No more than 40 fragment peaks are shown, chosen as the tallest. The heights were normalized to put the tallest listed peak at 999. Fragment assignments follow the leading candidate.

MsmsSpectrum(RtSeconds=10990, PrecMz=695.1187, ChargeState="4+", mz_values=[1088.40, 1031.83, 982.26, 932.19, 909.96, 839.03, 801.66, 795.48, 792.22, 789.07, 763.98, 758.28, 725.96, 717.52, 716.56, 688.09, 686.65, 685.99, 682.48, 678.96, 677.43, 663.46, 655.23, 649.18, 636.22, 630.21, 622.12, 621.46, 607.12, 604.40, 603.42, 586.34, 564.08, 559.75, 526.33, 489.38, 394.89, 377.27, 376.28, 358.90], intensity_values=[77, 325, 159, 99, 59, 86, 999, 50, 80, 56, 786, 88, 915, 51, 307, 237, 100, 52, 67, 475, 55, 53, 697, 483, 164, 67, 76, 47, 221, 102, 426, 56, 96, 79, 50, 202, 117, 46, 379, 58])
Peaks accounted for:
376.28	y1 +K[TMT6plex]
489.38	y2 +L
603.42	y3 +N
716.56	y4 +I
358.90	y4^2
394.89	b5^2
789.07	b11^2
564.08	b12^3 +I
909.96	b13^2 +E
607.12	b13^3
636.22	b14^3 +S
982.26	b15^2 +G
655.23	b15^3
1031.83	b16^2 +V
688.09	b16^3
725.96	b17^3 +I
763.98	b18^3 +N
801.66	b19^3 +L
586.34	y3-NH3
377.27	y1 iso1
604.40	y3 iso1
717.52	y4 iso1
Best candidate: [TMT6plex]-TREGN[Deamidated]DLYHEMIESGVINLK[TMT6plex] [0.80] or [TMT6plex]-TR[Deamidated]EGNDLYHEMIESGVINLK[TMT6plex] [0.05]
Positional isomers that this scan does not fully resolve.
Measured neutral mass: 2776.446 Da

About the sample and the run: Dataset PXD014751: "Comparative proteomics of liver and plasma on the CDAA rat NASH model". The sample analysed here came from Rattus norvegicus. The protease here was trypsin. Fragmentation: CID; instrument: Orbitrap Fusion Lumos. The fragment scans are low resolution (about ±0.5 m/z).